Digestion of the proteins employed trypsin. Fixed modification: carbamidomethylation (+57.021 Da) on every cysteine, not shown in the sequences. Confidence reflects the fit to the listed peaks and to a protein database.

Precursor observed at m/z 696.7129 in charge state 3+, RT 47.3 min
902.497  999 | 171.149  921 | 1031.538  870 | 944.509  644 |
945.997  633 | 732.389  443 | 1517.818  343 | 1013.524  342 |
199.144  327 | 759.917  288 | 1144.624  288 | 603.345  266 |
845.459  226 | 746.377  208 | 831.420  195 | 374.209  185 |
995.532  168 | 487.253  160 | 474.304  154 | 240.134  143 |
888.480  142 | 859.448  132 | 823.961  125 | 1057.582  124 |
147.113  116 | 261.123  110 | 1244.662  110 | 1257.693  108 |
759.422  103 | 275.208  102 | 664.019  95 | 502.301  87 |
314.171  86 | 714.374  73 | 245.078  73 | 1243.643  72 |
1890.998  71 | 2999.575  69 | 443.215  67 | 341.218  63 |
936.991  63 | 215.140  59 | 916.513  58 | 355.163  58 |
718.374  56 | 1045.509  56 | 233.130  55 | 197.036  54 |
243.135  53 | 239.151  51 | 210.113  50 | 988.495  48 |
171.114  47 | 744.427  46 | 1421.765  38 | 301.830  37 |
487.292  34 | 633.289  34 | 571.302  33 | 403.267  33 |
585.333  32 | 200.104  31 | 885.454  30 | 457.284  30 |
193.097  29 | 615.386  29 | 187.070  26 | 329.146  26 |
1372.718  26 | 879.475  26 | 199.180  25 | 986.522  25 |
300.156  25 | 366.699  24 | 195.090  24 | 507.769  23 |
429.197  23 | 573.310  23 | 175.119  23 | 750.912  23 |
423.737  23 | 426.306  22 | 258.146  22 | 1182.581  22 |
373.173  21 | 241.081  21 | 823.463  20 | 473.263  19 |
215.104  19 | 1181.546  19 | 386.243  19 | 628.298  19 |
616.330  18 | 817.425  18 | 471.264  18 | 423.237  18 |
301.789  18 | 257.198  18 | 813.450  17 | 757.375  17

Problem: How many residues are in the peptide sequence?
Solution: The peptide is 18 residues long.

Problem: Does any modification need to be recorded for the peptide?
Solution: No, there is none to report.

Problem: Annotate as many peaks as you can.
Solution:
147.113 → y1 +K
275.208 → y2 +K
403.267 → y3 +Q
474.304 → y4 +A
603.345 → y5 +E
732.389 → y6 +E
366.699 → y6++
423.237 → y7++ +L
902.497 → y8 +G
1031.538 → y9 +E
1144.624 → y10 +I
1257.693 → y11 +L
1517.818 → y13 +PY
759.422 → y13++
823.463 → y14++ +K
199.144 → b2 +VV
314.171 → b3 +D
443.215 → b4 +E
571.302 → b5 +K
831.420 → b7 +PY
944.509 → b8 +L
1057.582 → b9 +I
1243.643 → b11 +EG
257.198 → y2-H2O
386.243 → y3-NH3
457.284 → y4-NH3
585.333 → y5-H2O
714.374 → y6-H2O
885.454 → y8-NH3
1013.524 → y9-H2O
750.912 → y13-NH3++
879.475 → y15-NH3++
936.991 → y16-NH3++
986.522 → y17-NH3++
171.149 → a2
916.513 → a8
171.114 → int GL
187.070 → int EG
200.104 → int AQ
215.104 → int VD
215.140 → int IE-CO
233.130 → int PY-CO
240.134 → int EK-H2O
243.135 → int IE
245.078 → int DE
258.146 → int EK
261.123 → int PY
300.156 → int IEG
329.146 → int EAQ
355.163 → int DEK-H2O
373.173 → int DEK
374.209 → int PYL
429.197 → int EGLE
487.292 → int PYLI
502.301 → int KPYL
616.330 → int PYLIE

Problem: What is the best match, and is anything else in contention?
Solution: VVDEKPYLIEGLEEAQKK
Certainty: 0.99
Alternatives: nothing close

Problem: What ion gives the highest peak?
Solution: The peak at m/z 902.497 is the ion y8, which here means the last 8 residues (GLEEAQKK), charge 1+.

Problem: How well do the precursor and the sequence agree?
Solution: Compared with the calculated m/z (696.7123), the error amounts to +0.9 ppm.

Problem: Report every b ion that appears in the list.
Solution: b2, b3, b4, b5, b7, b8, b9 and b11.